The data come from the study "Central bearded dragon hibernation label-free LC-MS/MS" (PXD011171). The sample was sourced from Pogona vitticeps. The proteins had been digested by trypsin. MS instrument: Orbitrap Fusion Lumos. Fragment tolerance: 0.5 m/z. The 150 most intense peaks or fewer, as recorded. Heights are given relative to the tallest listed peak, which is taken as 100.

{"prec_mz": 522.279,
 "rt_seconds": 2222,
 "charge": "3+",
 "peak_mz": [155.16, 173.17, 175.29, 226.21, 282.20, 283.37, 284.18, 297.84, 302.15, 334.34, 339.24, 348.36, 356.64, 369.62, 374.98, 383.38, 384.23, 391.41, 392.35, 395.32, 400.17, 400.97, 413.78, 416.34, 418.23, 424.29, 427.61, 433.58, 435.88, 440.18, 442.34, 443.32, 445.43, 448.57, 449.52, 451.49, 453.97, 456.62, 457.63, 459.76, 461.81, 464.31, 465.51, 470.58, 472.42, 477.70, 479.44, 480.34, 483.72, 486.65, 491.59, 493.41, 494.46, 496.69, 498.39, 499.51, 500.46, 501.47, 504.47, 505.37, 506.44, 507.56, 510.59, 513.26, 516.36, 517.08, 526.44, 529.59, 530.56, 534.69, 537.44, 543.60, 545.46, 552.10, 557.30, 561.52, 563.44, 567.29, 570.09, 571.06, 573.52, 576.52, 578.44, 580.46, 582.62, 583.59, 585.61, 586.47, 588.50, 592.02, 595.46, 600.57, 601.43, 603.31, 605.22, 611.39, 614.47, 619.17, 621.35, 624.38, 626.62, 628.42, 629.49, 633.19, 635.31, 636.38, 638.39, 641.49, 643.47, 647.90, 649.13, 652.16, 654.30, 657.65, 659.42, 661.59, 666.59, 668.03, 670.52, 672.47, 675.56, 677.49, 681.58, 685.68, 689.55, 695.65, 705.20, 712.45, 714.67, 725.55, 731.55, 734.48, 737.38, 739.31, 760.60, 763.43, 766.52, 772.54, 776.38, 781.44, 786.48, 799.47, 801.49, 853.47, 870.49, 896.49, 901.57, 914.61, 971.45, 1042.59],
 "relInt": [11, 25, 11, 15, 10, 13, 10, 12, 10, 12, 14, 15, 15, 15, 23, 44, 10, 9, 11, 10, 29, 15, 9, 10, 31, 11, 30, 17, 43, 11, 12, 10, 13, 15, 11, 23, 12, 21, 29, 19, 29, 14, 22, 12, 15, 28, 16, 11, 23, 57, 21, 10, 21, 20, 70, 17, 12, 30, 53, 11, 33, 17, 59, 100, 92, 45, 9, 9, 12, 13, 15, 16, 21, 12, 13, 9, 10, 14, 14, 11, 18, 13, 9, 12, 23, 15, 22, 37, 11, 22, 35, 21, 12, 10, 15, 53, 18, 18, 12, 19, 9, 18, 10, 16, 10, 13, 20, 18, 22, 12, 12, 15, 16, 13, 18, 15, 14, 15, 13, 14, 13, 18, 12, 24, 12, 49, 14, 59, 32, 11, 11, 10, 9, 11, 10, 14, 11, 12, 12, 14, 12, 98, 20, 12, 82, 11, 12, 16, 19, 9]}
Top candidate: HGSKLATASTIDHAR
Confidence: 0.99
Elemental formula: C65H109N23O22 | Calculated monoisotopic mass: 1563.8118 Da | Share of listed intensity explained: 25% | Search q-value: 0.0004 | Observed mass: 1563.815 Da | Stretches of unproven order: G2-S3, H13-R15
Peaks accounted for:
799.47	y7+
516.36	prec-H2O+++
870.49	y8+
498.39	y4+
712.45	y6+
486.65	y9++
611.39	y5+
383.38	y3+
435.88	y8++
714.67	y14++
427.61	b9++
592.02	b12++
499.51	y4+ iso1
853.47	b9+
766.52	b8+
384.23	y3+ iso1
282.20	b3+
1042.59	y10+
578.44	y11++